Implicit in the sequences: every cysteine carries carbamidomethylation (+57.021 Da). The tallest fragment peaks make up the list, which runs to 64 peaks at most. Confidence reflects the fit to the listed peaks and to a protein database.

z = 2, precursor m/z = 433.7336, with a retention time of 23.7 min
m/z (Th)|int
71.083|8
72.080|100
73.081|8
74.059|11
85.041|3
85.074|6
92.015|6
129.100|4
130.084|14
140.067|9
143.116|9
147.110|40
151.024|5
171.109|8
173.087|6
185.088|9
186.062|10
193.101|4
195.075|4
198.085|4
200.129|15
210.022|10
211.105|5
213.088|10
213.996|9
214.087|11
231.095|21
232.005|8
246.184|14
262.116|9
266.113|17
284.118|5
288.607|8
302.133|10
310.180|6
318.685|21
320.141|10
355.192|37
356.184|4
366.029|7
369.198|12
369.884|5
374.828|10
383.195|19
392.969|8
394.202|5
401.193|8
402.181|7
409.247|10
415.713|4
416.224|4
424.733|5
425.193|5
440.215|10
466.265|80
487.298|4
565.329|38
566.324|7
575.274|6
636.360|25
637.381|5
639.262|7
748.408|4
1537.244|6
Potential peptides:
  ETAVGYVK (99%)
PTMs: none
Calculated monoisotopic mass: 865.4545 Da
Mass error: -2.2 ppm
Identified fragments:
mz,ion
72.080,immonium V
466.265,y4+
147.110,y1+
565.329,y5+
636.360,y6+
318.685,y6++
231.095,b2+
383.195,b4-H2O+
246.184,y2+
130.084,y1-NH3+
74.059,immonium T
409.247,y3+
440.215,b5-H2O+
302.133,b3+
213.088,b2-H2O+
401.193,b4+
310.180,y6-NH3++
284.118,b3-H2O+
424.733,parent-H2O++
129.100,y1-H2O+

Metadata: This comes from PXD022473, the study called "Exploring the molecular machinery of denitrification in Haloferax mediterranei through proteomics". Material from Haloferax mediterranei ATCC 33500 was analysed. Digestion enzyme: trypsin. Frag. method: CID.